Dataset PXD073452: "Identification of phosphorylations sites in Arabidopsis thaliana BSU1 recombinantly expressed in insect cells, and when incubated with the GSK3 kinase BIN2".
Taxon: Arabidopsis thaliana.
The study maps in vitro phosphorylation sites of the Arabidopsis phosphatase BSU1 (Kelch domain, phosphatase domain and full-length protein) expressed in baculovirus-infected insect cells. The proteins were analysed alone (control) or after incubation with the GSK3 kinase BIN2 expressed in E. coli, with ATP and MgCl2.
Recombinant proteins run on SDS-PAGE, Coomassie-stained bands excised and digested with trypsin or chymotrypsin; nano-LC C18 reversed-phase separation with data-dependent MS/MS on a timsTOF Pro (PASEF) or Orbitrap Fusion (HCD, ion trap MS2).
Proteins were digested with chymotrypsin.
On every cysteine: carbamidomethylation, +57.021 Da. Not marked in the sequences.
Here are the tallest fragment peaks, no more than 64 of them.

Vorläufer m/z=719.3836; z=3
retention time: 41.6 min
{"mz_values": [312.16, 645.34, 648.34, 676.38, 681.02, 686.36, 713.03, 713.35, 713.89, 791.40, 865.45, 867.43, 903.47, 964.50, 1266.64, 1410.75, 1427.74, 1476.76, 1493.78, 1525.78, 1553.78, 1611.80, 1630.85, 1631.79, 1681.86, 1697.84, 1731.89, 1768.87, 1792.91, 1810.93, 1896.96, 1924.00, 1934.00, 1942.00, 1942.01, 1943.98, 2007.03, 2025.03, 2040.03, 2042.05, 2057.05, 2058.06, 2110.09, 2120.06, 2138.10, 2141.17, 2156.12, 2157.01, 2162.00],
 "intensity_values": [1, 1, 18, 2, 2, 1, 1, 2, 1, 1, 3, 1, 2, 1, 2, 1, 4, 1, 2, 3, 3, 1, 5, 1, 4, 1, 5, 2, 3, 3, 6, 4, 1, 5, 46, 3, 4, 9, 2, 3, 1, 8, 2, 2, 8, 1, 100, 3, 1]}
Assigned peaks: 312.16 = b3, 645.34 = b6-H2O, 676.38 = PLTHQV internal, 686.36 = y18^3, 791.40 = b7, 865.45 = y8, 1266.64 = y11, 1476.76 = y13-NH3, 1493.78 = y13, 1525.78 = a13, 1553.78 = b13, 1630.85 = y14, 1697.84 = b15, 1731.89 = y15, 1768.87 = b16, 1896.96 = b17, 1924.00 = y17-H2O, 1942.01 = y17, 2007.03 = b18-H2O, 2025.03 = b18, 2040.03 = y18-NH3, 2057.05 = y18, 2156.12 = parent
Putative IDs:
  VDPLTHQVKICDFGSAKQL: 99%
Modifications: only the fixed ones; Chemical formula: C95H154N26O29S; Calculated monoisotopic mass: 2155.1096 Da; Error: +9.0 ppm; Share of listed intensity explained: 71%; Bond coverage: 14 of 18; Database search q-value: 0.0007; Precursor neutral mass: 2155.129 Da; Residues the ladder does not order: K9-C11, D12-F13, G14-S15